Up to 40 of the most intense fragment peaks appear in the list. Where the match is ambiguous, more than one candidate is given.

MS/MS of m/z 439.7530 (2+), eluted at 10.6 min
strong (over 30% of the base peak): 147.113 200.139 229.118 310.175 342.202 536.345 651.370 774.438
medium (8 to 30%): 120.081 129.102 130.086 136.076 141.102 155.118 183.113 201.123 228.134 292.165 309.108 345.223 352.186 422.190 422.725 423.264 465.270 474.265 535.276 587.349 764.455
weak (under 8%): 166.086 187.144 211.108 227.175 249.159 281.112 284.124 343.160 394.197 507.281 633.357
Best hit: NLDLLYK
Match confidence: 0.80
Runners-up: NIDLIYK (confidence 0.20)
I/L variants: identical fragment masses.
Ions assigned (top candidate):
ion	m/z
y1	147.11
y2	310.18
y3	423.26
y4	536.35
y5	651.37
y6	764.46
b2	228.13
b3	343.16
y1-18	129.10
y1-17	130.09
y2-18	292.17
y5-18	633.36
b2-17	211.11
a2	200.14
int LD-28	201.12
int LL	227.18
int LD	229.12
int LDL	342.20
Imm-Y	136.08

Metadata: The proteins underwent trypsin digestion. Data acquired on Orbitrap Fusion Lumos.